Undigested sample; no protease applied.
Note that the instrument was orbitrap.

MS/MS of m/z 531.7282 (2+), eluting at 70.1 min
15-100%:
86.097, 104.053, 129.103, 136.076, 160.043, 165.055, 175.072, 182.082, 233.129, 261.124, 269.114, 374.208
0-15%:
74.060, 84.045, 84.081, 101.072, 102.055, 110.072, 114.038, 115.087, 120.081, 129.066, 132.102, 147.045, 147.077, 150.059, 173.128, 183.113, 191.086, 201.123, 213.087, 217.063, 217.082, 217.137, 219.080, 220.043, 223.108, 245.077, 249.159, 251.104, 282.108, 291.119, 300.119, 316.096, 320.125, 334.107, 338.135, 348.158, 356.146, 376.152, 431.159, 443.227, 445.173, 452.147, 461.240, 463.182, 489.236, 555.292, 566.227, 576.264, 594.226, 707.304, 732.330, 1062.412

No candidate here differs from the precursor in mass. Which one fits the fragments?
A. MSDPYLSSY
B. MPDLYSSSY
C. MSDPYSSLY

MSDPYLSSY, listed as A.

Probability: 0.99
Fragment ions:
imm. L/I	86.097
imm. M	104.053
imm. Y	136.076
int. SS-CO	147.077
int. LS-CO	173.128
int. SS	175.072
y1	182.082
int. LS-H2O	183.113
a2	191.086
int. LS	201.123
int. DP	213.087
b2	219.080
int. PY-CO	233.129
y2-H2O	251.104
int. PY	261.124
y2	269.114
int. SDP-H2O	282.108
int. SDP	300.119
b3-H2O	316.096
b3	334.107
y3-H2O	338.135
y3	356.146
int. PYL	374.208
int. DPY	376.152
b4	431.159
int. PYLS	461.240
int. SDPY	463.182
int. DPYL	489.236
a5	566.227
b5	594.226
b6	707.304